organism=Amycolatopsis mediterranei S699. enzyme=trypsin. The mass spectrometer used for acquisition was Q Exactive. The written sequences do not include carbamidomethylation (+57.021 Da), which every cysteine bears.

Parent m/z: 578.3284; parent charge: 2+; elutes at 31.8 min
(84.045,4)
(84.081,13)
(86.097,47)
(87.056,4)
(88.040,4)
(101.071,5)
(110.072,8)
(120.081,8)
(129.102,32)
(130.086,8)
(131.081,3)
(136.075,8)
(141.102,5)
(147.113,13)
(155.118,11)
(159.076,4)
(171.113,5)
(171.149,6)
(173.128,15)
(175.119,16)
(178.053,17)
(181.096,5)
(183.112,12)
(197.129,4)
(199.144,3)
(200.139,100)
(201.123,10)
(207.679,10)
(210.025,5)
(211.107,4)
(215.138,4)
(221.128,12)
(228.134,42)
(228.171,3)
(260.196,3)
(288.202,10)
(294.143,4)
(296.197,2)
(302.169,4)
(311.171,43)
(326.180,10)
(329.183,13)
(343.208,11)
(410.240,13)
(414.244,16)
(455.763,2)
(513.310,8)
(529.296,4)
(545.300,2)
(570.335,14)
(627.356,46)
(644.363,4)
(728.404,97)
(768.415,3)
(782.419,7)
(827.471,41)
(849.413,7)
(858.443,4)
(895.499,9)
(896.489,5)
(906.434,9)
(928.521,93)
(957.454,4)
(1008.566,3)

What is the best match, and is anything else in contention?
#1 NITVTGGVAPAR (confidence 99%)

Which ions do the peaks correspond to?
200.14: a2
728.40: y8
928.52: y10
86.10: imm(L/I)
627.36: y7
311.17: b3-H2O
228.13: b2
827.47: y9
175.12: y1
414.24: y4
173.13: int(TV-CO)
570.34: y6
329.18: b3
410.24: b4-H2O
183.11: int(TV-H2O)
343.21: y3
201.12: int(TV)
326.18: y3-NH3
513.31: y5
171.11: int(VA)
529.30: b5
197.13: int(IT-H2O)
211.11: b2-NH3
302.17: int(TVT)
159.08: int(TG)
215.14: int(IT)
87.06: a1
131.08: int(TG-CO)
455.76: y10-H2O++

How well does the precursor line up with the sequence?
Theoretical m/z 578.3277; mass error +1.3 ppm.

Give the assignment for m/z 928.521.
m/z 928.521 corresponds to y10, i.e. the last 10 residues (TVTGGVAPAR), charge 1+.

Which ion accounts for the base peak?
It is a2 at m/z 200.139: the first 2 residues (NI), charge 1+, minus CO.

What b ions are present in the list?
b2, b3 and b5.